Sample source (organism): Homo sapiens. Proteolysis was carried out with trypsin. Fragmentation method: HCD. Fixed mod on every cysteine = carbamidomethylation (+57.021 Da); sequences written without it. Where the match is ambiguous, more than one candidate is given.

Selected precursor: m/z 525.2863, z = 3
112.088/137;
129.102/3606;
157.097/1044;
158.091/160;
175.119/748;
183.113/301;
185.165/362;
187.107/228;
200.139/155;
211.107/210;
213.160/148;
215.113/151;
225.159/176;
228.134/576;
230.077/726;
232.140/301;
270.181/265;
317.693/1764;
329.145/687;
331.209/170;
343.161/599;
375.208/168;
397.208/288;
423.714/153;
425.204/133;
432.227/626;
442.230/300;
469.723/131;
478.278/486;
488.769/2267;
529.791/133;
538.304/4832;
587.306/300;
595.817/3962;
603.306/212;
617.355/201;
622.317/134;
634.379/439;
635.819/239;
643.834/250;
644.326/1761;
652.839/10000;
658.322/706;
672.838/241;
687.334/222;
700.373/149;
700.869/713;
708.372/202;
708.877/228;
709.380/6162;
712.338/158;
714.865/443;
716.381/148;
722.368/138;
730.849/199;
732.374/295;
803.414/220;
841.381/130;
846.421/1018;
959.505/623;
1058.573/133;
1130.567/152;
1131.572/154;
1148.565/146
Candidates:
#1 GVINDVINDRFVGR - 99%
Formula: C68H112N22O21 | Theoretical neutral mass: 1572.8372 Da | Bonds covered: 12 of 13 | Source protein: Protein ATP1B4 (ATP1B4, Q9UN42) | Location: 335-348 | Organism: Homo sapiens | Residues whose order the peaks leave open: G1-V2
Assigned peaks:
112.088,R-NH3 immonium
129.102,a2
157.097,b2
158.091,y1-NH3
175.119,y1
185.165,int VI-CO
200.139,int IN-CO
213.160,int VI
215.113,y2-NH3
228.134,int IN
230.077,int ND
232.140,y2
270.181,b3
317.693,y5²⁺
329.145,int NDV
331.209,y3
343.161,int IND
375.208,y6²⁺
423.714,y7-NH3²⁺
432.227,y7²⁺
442.230,int VIND
478.278,y4
488.769,y8²⁺
529.791,y9-NH3²⁺
538.304,y9²⁺
587.306,y10-NH3²⁺
595.817,y10²⁺
617.355,y5-NH3
634.379,y5
643.834,y11-H2O²⁺
644.326,y11-NH3²⁺
652.839,y11²⁺
700.373,b13²⁺
700.869,y12-NH3²⁺
709.380,y12²⁺
732.374,y6-NH3
846.421,y7-NH3
959.505,y8-NH3
1058.573,y9-NH3